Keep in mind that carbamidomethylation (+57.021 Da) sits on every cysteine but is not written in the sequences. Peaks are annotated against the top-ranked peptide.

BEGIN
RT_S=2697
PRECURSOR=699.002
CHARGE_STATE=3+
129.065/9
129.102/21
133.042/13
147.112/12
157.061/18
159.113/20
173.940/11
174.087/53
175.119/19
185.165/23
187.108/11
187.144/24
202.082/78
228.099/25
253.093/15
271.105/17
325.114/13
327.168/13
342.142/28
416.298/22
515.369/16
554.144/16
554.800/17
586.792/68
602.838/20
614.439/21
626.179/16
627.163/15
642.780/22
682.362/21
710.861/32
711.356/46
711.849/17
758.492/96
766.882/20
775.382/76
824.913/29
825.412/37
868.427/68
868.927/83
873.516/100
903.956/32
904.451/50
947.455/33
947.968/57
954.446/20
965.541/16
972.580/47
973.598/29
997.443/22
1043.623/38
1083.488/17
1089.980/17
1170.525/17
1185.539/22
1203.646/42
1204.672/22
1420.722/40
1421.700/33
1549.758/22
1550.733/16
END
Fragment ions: 147.112 -> y1, 416.298 -> y3, 515.369 -> y4, 614.439 -> y5, 758.492 -> y7, 873.516 -> y8, 972.580 -> y9, 1043.623 -> y10, 1203.646 -> y11, 1420.722 -> y13, 710.861 -> y13²⁺, 1549.758 -> y14, 775.382 -> y14²⁺, 824.913 -> y15²⁺, 868.427 -> y16²⁺, 903.956 -> y17²⁺, 947.455 -> y18²⁺, 202.082 -> b2, 129.102 -> y1-H2O, 271.105 -> b3-H2O, 342.142 -> b4-H2O, 174.087 -> a2, 159.113 -> SV-CO internal, 187.108 -> SV internal, 133.042 -> Imm-C(cam), 711.356 -> y13²⁺ 13C, 825.412 -> y15²⁺ 13C, 868.927 -> y16²⁺ 13C, 904.451 -> y17²⁺ 13C
Sequence: NSSASVEGCCAVDGSVVLRK, high, 99%
Modifications: only the fixed ones
Formula: C83H143N27O32S2
Explained intensity: 63%
Backbone bonds with an ion: 15 of 19
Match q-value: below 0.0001
Organism: Toxoplasma gondii
Observed mass: 2093.984 Da
Residues whose order the peaks leave open: N1-S2, G8-C9, G14-S15, L18-R19

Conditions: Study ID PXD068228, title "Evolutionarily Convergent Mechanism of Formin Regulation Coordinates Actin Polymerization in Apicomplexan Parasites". The sample material stems from Toxoplasma gondii ME49. Experimental condition: strain: ME49; extract: in-gel tryptic digest. Proteolysis: trypsin. The data come from Orbitrap Eclipse.